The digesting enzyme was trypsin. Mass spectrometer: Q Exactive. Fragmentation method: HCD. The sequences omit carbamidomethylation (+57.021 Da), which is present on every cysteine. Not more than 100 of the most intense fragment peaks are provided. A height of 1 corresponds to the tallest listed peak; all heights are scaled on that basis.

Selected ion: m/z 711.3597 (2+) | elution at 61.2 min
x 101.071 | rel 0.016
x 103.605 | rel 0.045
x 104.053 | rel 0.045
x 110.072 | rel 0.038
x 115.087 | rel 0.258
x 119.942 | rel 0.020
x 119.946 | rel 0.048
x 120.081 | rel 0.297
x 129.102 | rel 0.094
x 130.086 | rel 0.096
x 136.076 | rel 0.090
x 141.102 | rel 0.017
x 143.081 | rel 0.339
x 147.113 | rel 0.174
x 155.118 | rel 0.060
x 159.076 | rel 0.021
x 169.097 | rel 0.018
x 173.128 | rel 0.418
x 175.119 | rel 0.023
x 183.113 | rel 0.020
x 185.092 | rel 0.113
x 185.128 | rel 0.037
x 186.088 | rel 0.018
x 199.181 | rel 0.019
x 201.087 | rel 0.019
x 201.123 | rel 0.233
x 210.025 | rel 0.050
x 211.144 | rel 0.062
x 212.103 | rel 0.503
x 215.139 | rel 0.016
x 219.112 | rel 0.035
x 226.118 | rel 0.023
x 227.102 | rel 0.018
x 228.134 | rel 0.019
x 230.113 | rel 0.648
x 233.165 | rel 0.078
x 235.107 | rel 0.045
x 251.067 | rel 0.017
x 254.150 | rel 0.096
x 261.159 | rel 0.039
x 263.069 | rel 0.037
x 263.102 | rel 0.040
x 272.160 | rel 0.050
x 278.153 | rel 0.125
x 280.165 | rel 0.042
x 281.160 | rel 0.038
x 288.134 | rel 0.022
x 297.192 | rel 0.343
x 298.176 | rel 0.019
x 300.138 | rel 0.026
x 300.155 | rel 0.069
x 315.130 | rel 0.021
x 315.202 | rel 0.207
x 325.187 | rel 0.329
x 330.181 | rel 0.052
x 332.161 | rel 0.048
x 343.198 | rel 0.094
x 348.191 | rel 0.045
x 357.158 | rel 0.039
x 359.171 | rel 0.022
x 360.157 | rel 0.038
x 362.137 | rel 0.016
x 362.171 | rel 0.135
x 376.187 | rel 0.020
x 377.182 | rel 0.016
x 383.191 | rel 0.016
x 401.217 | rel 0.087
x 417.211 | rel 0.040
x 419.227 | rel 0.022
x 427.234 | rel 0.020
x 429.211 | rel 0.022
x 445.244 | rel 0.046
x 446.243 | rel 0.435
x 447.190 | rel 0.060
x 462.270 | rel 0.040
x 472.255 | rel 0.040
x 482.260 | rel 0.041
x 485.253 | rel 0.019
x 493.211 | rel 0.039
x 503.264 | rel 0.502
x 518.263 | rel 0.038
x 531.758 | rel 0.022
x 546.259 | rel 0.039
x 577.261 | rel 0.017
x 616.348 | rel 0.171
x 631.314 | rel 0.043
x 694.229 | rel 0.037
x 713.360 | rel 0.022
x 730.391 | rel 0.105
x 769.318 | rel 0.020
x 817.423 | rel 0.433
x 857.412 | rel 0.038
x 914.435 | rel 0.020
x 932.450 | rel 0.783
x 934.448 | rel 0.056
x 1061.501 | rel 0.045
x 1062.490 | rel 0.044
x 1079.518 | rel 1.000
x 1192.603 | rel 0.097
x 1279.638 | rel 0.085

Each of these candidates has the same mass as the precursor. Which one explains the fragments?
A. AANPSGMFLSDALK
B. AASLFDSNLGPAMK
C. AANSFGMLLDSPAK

Pick B, AASLFDSNLGPAMK. Ion matches (b and y): 3 for A, 14 for B and 4 for C.

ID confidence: very strong, 99%
Fragment annotation: 104.05: imm M; 115.09: a2; 120.08: imm F; 129.10: y1-H2O; 130.09: y1-NH3; 141.10: int. PA-CO; 143.08: b2; 147.11: y1; 159.08: int. AS; 169.10: int. PA; 173.13: int. SL-CO; 183.11: int. SL-H2O; 201.12: int. SL; 212.10: b3-H2O; 226.12: int. GPA; 228.13: int. NL; 230.11: b3; 233.17: int. LF-CO; 235.11: int. FD-CO; 254.15: int. ASL-H2O; 261.16: int. LF; 263.10: int. FD; 272.16: int. ASL; 278.15: y2; 300.14: int. PAM; 315.20: a4; 325.19: b4-H2O; 330.18: int. SLF-H2O; 332.16: y3-NH3; 343.20: b4; 348.19: int. SLF; 357.16: int. GPAM; 376.19: int. LFD; 419.23: int. ASLF; 446.24: y4; 472.26: b5-H2O; 503.26: y5; 616.35: y6; 631.31: y12-H2O^2+; 713.36: y7-NH3; 730.39: y7; 817.42: y8; 914.44: y9-H2O; 932.45: y9; 1061.50: y10-H2O; 1062.49: y10-NH3; 1079.52: y10; 1192.60: y11; 1279.64: y12